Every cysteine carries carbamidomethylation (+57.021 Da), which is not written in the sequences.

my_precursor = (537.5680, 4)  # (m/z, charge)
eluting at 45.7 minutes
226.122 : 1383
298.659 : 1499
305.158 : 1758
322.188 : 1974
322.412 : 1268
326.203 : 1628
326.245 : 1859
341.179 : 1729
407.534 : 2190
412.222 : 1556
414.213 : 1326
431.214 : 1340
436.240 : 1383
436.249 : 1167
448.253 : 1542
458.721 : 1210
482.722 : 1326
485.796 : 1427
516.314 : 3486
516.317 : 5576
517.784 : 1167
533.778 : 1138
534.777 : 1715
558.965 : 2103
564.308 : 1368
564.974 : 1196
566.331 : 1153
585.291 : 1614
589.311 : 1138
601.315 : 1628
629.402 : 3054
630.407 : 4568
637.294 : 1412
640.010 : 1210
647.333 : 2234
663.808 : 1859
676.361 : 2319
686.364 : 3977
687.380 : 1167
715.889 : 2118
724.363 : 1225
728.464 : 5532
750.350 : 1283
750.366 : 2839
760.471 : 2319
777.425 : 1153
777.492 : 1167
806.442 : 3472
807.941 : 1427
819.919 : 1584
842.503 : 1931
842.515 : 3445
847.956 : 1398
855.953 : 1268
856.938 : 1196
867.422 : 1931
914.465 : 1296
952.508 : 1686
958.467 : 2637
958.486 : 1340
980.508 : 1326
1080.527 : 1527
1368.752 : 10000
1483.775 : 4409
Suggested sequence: VLLIPKDPADDKNVIVELR [very high, 99%]
Mods: none
Calculated monoisotopic mass: 2146.2362 Da
Mass error: +3.1 ppm
Explained intensity: 31%
Backbone bonds with an ion: 9 of 18
Protein: Peptide chain release factor 1 (prfA, A0A3M7TDR1)
Neutral mass: 2146.243 Da
Order not fixed by the main ion series: V1-L3, I4-P5, P8-D11, V16-R19
Fragment matches: 516.31 y4, 629.40 y5, 728.46 y6, 842.52 y7, 485.80 y8²⁺, 1368.75 y12, 1483.78 y13, 806.44 y14²⁺, 326.25 b3, 676.36 y12-NH3²⁺, 412.22 internal KDPA

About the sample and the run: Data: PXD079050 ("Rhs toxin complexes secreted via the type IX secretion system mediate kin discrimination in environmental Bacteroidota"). Biological source: Chryseobacterium nematophagum. Protease: trypsin. Instrument: timsTOF HT.